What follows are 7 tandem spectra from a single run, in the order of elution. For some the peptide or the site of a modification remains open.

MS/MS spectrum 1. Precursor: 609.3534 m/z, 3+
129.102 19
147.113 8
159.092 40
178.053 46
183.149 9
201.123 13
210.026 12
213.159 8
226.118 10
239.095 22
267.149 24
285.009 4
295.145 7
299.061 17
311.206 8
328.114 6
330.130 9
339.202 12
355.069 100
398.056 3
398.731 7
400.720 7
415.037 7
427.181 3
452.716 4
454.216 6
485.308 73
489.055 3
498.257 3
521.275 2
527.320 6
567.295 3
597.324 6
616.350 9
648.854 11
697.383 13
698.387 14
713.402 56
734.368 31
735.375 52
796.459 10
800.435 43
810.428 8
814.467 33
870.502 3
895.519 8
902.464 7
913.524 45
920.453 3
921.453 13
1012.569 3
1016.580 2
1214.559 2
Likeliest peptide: AKVDLSTVVLSPMPGAIK
Assignment confidence: fairly high
Not ruled out: none found
Ion assignments: y1+ 147.113 | y5+ 485.308 | y6+ 616.350 | y7+ 713.402 | y8+ 800.435 | y8++ 400.720 | b5+ 527.320 | b8+ 814.467 | y1-H2O+ 129.102 | b6-NH3+ 597.324 | b7-H2O+ 697.383 | b8-H2O+ 796.459 | b8-H2O++ 398.731 | b9-H2O+ 895.519 | prec++ 913.524 | int. PGA 226.118 | int. PGAI 339.202 | int. PMPGAI 567.295

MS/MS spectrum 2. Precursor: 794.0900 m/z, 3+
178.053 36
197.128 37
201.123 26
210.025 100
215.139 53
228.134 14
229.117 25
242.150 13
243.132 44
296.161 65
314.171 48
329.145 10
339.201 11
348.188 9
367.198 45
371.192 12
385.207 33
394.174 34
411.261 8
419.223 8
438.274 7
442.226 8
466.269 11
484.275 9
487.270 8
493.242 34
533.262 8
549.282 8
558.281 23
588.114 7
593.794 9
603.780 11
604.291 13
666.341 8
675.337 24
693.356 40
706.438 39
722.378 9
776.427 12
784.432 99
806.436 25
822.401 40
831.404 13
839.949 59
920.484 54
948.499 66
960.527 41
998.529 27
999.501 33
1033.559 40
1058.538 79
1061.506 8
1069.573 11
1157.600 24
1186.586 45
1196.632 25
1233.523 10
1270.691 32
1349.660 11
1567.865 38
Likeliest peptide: no confident match

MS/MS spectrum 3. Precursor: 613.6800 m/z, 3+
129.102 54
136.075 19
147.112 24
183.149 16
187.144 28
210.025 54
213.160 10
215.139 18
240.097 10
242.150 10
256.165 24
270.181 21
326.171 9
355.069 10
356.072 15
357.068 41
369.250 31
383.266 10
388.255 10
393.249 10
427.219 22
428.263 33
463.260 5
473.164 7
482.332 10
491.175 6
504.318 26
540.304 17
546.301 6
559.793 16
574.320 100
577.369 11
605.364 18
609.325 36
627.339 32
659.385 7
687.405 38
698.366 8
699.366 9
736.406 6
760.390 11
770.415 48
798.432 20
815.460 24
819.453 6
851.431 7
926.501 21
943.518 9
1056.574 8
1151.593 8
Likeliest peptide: GVPLSELSLQQLGELQK
Assignment confidence: fairly high
Not ruled out: none found
Ion assignments: y1+ 147.112 | y3+ 388.255 | y5+ 574.320 | y6+ 687.405 | y7+ 815.460 | y8+ 943.518 | y7-NH3+ 798.432 | y8-NH3+ 926.501 | y8-H2O++ 463.260 | a2+ 129.102 | int. PLSE 427.219 | int. PLSEL 540.304

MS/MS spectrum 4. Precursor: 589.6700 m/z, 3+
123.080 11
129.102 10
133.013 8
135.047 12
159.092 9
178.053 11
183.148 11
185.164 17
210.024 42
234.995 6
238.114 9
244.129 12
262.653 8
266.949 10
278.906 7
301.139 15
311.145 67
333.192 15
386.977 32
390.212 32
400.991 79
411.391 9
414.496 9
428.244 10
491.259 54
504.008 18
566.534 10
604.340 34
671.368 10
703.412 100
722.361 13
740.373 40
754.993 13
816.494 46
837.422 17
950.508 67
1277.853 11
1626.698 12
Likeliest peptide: GFIHLGDPLIVITGWK at M+1
Assignment confidence: fairly high
Not ruled out: none found
Ion assignments: y2+ 333.192 | y3+ 390.212 | y4+ 491.259 | y5+ 604.340 | y6+ 703.412 | y7+ 816.494 | b7+ 740.373 | b8+ 837.422 | b9+ 950.508 | y1-H2O+ 129.102 | b7-H2O+ 722.361 | Imm-W 159.092

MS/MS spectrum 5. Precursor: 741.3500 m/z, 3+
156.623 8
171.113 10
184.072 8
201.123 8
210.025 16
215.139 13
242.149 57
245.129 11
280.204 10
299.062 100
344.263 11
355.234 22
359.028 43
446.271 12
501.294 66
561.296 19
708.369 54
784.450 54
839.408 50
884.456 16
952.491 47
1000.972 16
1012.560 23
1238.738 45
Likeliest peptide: none found

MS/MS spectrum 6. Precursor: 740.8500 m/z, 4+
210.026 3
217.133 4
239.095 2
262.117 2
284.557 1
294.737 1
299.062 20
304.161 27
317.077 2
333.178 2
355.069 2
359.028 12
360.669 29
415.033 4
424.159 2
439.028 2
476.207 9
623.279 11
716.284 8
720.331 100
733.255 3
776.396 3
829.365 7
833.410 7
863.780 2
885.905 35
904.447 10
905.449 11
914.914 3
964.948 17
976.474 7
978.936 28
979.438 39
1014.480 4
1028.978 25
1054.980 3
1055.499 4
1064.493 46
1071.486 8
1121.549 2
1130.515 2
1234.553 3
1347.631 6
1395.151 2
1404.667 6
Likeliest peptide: unknown

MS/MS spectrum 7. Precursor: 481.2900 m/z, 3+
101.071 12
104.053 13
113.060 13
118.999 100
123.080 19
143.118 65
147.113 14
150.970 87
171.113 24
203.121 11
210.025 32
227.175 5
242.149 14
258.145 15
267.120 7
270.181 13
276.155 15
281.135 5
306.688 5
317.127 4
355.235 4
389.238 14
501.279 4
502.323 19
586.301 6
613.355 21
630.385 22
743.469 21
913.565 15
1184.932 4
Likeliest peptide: GLVMQGLLQLLEK
Assignment confidence: fairly high
Not ruled out: none found
Ion assignments: y1+ 147.113 | y2+ 276.155 | y3+ 389.238 | y4+ 502.323 | y5+ 630.385 | y6+ 743.469 | y8+ 913.565 | b2+ 171.113 | b3+ 270.181 | b6+ 586.301 | y2-H2O+ 258.145 | y5-NH3+ 613.355 | y5-H2O++ 306.688 | a2+ 143.118 | int. LL 227.175 | int. LQ 242.149 | int. MQG 317.127 | int. LLQ 355.235 | Imm-Q 101.071 | Imm-M 104.053

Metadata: Sample species: Caenorhabditis elegans. The study asks whether mild iron depletion, through frataxin silencing or the iron chelator bipyridine, protects C. elegans against hypoxia-, age- and proteotoxicity-induced neuromuscular decline, possibly by counteracting ferroptosis. Proteomics of worm lysates was used to examine the mechanism. Experimental condition: material: whole worms; extract: tryptic digest of worm lysate. Digestion enzyme: trypsin. Measurements were performed with Q Exactive as the instrument.